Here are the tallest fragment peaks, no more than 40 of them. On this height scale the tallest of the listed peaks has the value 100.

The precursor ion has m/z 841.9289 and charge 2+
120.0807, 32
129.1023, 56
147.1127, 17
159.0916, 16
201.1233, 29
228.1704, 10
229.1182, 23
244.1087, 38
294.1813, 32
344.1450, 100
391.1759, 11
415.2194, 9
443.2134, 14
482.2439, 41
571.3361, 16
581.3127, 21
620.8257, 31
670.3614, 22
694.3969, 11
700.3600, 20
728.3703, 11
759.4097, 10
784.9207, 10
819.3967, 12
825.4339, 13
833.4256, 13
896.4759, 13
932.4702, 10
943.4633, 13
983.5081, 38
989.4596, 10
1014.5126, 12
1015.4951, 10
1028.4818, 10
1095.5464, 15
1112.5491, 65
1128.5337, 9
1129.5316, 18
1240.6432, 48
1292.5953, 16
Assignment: DLDVKESAMLVGMFK
How sure: very high
Chemical formula: C74H123N17O23S2 | Matched intensity: 74% | Backbone bonds with an ion: 12 of 14 | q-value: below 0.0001 | Protein's organism: Cellulophaga lytica | Precursor neutral mass: 1681.843 Da
Fragment matches:
120.0807	Imm-F
129.1023	y1-18
147.1127	y1
201.1233	a2
228.1704	internal-VK
229.1182	b2
294.1813	y2
344.1450	b3
415.2194	a4
443.2134	b4
482.2439	y4
581.3127	y5
620.8257	y11^2
670.3614	y12^2
694.3969	y6
700.3600	b6
825.4339	y7
833.4256	parent-17^2
896.4759	y8
983.5081	y9
989.4596	b9
1112.5491	y10
1240.6432	y11

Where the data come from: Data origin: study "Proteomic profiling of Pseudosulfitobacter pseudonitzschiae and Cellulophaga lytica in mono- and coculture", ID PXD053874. Species listed for the study: Cellulophaga lytica and Pseudosulfitobacter pseudonitzschiae. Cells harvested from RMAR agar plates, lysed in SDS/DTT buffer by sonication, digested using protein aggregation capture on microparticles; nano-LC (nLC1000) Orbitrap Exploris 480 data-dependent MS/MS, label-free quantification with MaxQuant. Conditions of this sample: material: cells from agar colonies; medium: RMAR agar (1.2% agar). The protein sample was treated with trypsin for digestion. Run on Orbitrap Exploris 480, fragmented with HCD.